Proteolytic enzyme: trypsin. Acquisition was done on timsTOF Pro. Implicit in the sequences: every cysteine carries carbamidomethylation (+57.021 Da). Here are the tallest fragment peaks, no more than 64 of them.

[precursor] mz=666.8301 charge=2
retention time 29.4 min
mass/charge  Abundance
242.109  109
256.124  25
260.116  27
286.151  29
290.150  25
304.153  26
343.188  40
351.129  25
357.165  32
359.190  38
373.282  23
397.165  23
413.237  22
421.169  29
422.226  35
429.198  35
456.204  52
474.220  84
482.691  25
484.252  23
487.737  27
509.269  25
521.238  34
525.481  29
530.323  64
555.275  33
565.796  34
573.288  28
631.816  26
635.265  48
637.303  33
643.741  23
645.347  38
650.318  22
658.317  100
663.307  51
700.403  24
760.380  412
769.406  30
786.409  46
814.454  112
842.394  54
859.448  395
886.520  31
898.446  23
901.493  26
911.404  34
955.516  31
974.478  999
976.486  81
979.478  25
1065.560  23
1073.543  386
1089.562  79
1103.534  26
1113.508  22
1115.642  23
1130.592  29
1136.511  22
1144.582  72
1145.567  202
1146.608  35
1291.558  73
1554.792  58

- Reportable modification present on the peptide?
  Negative.

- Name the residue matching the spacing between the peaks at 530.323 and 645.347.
  Between the peaks lies a gap of 115.024, matching aspartate (D), for which the residue mass is 115.027.

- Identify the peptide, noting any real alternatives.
  STAVDVDDIIER
Confidence: very high

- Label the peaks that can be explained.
  242.109	b3-H2O+
286.151	y2-H2O+
359.190	b4+
429.198	VDVD internal
456.204	b5-H2O+
474.220	b5+
487.737	y8++
530.323	y4+
555.275	b6-H2O+
573.288	b6+
645.347	y5+
658.317	parent-NH3++
760.380	y6+
859.448	y7+
974.478	y8+
1073.543	y9+
1144.582	y10+

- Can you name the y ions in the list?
  y4, y5, y6, y7, y8, y9 and y10.